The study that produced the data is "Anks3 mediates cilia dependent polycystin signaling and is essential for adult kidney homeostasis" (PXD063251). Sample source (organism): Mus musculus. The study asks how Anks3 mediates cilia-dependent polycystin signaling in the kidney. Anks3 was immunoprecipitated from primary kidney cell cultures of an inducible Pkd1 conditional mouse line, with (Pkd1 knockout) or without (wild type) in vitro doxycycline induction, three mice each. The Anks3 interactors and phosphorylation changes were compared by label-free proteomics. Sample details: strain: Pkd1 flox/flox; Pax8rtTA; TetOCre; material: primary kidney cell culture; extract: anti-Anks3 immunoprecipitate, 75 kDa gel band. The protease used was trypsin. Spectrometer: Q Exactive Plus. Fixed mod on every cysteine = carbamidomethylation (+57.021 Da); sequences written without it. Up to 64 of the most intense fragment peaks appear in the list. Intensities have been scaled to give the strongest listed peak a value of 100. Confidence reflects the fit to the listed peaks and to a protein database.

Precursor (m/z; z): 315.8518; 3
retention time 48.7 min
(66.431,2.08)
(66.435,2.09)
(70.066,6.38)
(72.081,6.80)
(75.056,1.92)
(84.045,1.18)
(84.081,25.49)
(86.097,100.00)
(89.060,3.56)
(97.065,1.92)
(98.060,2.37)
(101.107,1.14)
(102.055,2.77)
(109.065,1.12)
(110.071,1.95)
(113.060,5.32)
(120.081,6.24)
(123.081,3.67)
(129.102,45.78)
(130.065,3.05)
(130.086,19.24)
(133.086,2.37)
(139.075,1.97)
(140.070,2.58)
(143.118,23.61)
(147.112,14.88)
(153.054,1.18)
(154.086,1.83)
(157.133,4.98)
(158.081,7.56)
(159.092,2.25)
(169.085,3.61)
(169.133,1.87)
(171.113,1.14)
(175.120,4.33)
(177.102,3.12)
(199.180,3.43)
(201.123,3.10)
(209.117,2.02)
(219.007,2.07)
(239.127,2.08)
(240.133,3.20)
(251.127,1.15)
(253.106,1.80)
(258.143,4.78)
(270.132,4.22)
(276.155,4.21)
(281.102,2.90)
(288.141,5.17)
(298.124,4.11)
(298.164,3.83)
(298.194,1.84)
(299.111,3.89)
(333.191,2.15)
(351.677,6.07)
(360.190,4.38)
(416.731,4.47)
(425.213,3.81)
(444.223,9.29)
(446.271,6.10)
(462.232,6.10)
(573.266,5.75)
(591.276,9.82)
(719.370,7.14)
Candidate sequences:
  LLKEWEK	near certain
Molecular formula: C45H72N10O12
Theoretical neutral mass: 944.5331 Da
Precursor error: +0.5 ppm
Explained intensity: 64%
Protein: Threonine--tRNA ligase 1, cytoplasmic (Tars1, Q9D0R2)
Residues: 306-312
Protein's organism: Mus musculus
Stretches of unproven order: none
Ions assigned: 84.05 -> immonium E-H2O | 84.08 -> immonium K-NH3 | 86.10 -> immonium L/I | 101.11 -> immonium K | 102.06 -> immonium E | 129.10 -> y_1-H2O | 130.09 -> y_1-NH3 | 147.11 -> y_1 | 159.09 -> immonium W | 169.13 -> b_3-H2O++ | 199.18 -> a_2 | 258.14 -> y_2-H2O | 276.16 -> y_2 | 351.68 -> y_5-NH3++ | 360.19 -> y_5++ | 416.73 -> y_6++ | 444.22 -> y_3-H2O | 462.23 -> y_3 | 573.27 -> y_4-H2O | 591.28 -> y_4 | 719.37 -> y_5